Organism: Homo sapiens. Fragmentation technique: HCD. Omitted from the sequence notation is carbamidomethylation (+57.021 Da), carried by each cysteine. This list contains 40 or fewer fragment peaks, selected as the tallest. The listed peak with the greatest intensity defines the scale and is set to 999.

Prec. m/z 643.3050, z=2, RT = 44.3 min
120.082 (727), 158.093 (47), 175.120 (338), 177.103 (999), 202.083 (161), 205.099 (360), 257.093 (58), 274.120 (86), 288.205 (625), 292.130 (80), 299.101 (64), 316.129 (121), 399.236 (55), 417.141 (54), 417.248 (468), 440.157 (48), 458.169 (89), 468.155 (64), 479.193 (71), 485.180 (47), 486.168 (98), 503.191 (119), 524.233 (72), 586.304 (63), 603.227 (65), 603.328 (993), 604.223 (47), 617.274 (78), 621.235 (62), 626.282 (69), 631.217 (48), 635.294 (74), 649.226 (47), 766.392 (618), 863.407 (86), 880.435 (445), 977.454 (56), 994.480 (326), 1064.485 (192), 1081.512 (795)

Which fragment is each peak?
a2 at 177.10 | y4 at 603.33 | y8 at 1081.51 | immonium F at 120.08 | y2 at 288.21 | y5 at 766.39 | y3 at 417.25 | y6 at 880.44 | b2 at 205.10 | y1 at 175.12 | y7 at 994.48 | y8-NH3 at 1064.49 | internal SN at 202.08 | internal WE at 316.13 | b5-NH3 at 503.19 | y6-NH3 at 863.41 | b3-H2O at 274.12 | b3 at 292.13 | internal YWE at 479.19 | y4-NH3 at 586.30 | y7-NH3 at 977.45 | y3-H2O at 399.24 | y1-NH3 at 158.09

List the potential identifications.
{"GFSNNYWELR": 0.99}

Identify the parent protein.
Sister chromatid cohesion protein DCC1 (DSCC1, Q9BVC3), residues 120 to 129.